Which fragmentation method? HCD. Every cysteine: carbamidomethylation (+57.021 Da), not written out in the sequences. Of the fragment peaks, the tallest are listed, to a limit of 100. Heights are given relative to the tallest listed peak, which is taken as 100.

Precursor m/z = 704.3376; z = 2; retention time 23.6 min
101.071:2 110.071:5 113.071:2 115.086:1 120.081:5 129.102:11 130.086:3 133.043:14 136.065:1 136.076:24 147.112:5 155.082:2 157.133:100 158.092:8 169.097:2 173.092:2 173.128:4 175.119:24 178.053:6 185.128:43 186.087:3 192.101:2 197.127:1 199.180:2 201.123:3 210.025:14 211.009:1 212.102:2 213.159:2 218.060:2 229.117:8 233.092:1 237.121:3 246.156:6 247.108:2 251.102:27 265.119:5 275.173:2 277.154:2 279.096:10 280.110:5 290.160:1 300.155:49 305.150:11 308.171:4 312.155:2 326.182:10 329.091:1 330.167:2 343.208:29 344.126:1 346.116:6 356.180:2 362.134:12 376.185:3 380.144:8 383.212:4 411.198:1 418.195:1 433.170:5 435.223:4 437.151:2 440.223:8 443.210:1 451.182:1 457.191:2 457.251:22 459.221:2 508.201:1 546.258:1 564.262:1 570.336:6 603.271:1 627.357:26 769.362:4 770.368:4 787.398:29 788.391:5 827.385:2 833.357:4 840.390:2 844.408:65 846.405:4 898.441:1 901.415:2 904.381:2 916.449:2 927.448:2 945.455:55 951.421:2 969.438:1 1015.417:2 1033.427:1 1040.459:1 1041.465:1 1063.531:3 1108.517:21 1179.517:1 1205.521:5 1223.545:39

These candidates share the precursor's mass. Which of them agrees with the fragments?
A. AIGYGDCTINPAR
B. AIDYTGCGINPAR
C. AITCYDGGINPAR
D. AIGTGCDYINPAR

Chosen: B (AIDYTGCGINPAR). b and y ions that find a matching peak: 8 for A, 14 for B, 9 for C and 8 for D.

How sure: high, 99%
Annotated peaks: imm. C(cam) (133.043) | imm. Y (136.076) | a2 (157.133) | y1-NH3 (158.092) | internal PA (169.097) | y1 (175.119) | b2 (185.128) | internal ID-CO (201.123) | internal NP (212.102) | internal GC (218.060) | internal ID (229.117) | internal YT-CO (237.121) | y2 (246.156) | internal YT-H2O (247.108) | internal DY-CO (251.102) | internal YT (265.119) | internal DY (279.096) | b3 (300.155) | y3-NH3 (326.182) | y3 (343.208) | internal DYT-H2O (362.134) | internal DYT (380.144) | y4-NH3 (440.223) | y4 (457.251) | b5-H2O (546.258) | b5 (564.262) | y5 (570.336) | b6-H2O (603.271) | y6 (627.357) | y8-NH3 (827.385) | y8 (844.408) | y9-H2O (927.448) | y9 (945.455) | b9 (951.421) | y10 (1108.517) | y11 (1223.545)